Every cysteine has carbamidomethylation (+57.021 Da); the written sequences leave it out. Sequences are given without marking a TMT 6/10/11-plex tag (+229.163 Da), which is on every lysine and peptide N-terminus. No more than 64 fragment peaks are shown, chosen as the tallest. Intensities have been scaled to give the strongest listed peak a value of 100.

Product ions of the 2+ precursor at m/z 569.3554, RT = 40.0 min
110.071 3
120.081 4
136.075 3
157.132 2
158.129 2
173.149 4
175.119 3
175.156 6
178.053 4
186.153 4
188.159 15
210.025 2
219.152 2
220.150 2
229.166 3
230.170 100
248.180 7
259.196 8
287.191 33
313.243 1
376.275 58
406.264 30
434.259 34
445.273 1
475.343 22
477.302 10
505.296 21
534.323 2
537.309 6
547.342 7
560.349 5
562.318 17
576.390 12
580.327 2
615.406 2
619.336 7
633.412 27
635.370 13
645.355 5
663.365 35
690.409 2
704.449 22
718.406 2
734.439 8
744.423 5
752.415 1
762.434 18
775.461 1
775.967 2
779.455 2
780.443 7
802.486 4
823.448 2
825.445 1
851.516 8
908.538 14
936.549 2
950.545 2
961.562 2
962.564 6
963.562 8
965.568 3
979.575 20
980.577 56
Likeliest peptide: GFAGTVK (prob. 0.99)
Calculated monoisotopic mass: 1136.6959 Da; Bonds covered: 6 of 6; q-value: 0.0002; Stretches of unproven order: none
Fragment annotation: y1+ = 376.28; y2+ = 475.34; y3+ = 576.39; y4+ = 633.41; y5+ = 704.45; y6+ = 851.52; b1+ = 287.19; b2+ = 434.26; b3+ = 505.30; b4+ = 562.32; b5+ = 663.37; b6+ = 762.43; y4-H2O+ = 615.41; b5-H2O+ = 645.36; b6-H2O+ = 744.42; a1+ = 259.20; a2+ = 406.26; a3+ = 477.30; a4+ = 534.32; a5+ = 635.37; a6+ = 734.44; precursor-H2O++ = 560.35; imm. F = 120.08; whole tag = 230.17

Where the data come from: Digestion: trypsin.